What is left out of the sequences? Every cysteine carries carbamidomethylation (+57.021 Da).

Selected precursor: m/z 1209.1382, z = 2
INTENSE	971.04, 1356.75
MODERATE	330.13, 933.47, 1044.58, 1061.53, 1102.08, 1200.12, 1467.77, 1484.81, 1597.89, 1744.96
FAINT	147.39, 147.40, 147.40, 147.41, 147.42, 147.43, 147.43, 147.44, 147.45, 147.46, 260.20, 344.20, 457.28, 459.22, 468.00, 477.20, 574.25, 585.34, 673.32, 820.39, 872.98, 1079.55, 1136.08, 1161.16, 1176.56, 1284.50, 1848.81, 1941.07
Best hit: DVDFPVFLQPTNANEKTQLIK
Confidence in the match: very high, 99%
Modified residues: none
Share of listed intensity explained: 83%
Peak annotations: y2+ = 260.20 | b3+ = 330.13 | int(FPV) = 344.20 | int(PVFL) = 457.28 | int(VDFP) = 459.22 | b4+ = 477.20 | b5+ = 574.25 | int(PVFLQ) = 585.34 | b6+ = 673.32 | b7+ = 820.39 | y15++ = 872.98 | b8+ = 933.47 | y17++ = 971.04 | y18++ = 1044.58 | b9+ = 1061.53 | b19++ = 1079.55 | y19++ = 1102.08 | b20++ = 1136.08 | parent-H2O++ = 1200.12 | y12+ = 1356.75 | y13-NH3+ = 1467.77 | y13+ = 1484.81 | y14+ = 1597.89 | y15+ = 1744.96 | y17+ = 1941.07

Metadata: Conditions of this sample: run type: standard. Note that fragmentation was by HCD. Sample: chemically synthesised peptides.